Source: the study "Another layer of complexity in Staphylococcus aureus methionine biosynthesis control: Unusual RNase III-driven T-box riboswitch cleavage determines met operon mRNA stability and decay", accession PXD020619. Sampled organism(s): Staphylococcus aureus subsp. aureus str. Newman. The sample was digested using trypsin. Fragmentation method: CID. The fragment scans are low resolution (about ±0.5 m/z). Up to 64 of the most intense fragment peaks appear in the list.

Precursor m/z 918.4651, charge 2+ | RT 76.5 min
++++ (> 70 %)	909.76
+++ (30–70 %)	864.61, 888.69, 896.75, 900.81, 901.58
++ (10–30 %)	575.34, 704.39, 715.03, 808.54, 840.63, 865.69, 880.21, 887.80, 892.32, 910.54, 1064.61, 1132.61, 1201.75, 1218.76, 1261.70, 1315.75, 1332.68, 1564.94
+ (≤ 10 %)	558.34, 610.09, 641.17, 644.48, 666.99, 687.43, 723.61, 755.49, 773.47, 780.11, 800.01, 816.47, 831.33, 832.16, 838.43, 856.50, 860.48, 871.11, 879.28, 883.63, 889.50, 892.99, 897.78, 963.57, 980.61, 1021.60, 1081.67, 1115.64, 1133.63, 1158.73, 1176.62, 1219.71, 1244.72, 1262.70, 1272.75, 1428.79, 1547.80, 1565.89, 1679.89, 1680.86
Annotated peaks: {"575.34": "y4", "610.09": "y9(2+)", "666.99": "y10(2+)", "687.43": "y5-NH3", "704.39": "y5", "723.61": "y11(2+)", "755.49": "b7", "780.11": "y12(2+)", "808.54": "y13(2+)", "816.47": "y6-NH3", "838.43": "b8-H2O", "856.50": "b8", "909.76": "precursor-H2O(2+)", "963.57": "y7-NH3", "980.61": "y7", "1064.61": "y8-NH3", "1081.67": "y8", "1115.64": "b10-NH3", "1132.61": "b10", "1133.63": "b10 iso1", "1201.75": "y9-NH3", "1218.76": "y9", "1219.71": "y9 iso1", "1244.72": "b11-NH3", "1261.70": "b11", "1262.70": "b11 iso1", "1315.75": "y10-NH3", "1332.68": "y10", "1428.79": "y11-NH3", "1547.80": "b13-NH3", "1564.94": "b13", "1565.89": "b13 iso1"}
Assignment: GYGIINHTFEEFRPR
Conf.: 0.99
Modifications: none; Theoretical neutral mass: 1834.9115 Da; Share of listed intensity explained: 48%; Cleavages seen: 10 of 14; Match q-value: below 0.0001; Protein: Large ribosomal subunit assembly factor BipA (bipA, A0A0H3KC48); Location: 464-478; Organism: Staphylococcus aureus; Neutral mass: 1834.916 Da